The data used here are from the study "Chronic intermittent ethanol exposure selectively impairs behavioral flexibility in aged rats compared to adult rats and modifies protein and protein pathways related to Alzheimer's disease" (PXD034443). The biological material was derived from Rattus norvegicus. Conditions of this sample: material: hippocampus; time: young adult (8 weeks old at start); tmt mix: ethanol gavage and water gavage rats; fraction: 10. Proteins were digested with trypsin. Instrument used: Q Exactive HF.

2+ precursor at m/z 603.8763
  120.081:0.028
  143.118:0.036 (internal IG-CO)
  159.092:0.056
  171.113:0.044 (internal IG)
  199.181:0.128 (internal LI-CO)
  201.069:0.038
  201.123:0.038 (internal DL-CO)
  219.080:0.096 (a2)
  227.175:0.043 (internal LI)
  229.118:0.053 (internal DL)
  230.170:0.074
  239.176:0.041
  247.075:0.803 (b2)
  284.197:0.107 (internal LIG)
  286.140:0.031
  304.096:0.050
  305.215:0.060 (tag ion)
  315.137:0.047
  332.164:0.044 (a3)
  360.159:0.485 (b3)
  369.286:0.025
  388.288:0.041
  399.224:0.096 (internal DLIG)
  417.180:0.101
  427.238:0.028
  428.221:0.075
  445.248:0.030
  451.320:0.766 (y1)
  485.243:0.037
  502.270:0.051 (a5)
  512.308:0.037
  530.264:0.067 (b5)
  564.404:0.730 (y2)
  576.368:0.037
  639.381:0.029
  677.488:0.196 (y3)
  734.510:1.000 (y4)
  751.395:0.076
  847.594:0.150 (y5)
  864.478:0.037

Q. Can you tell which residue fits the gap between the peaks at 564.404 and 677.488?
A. A difference of 113.084 is observed; it matches leucine or isoleucine (L/I), residue mass 113.084.

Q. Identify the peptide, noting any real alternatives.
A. MDLIGLLK(tmtpro)
Confidence in the match: very high, 99%

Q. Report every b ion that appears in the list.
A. b2, b3 and b5.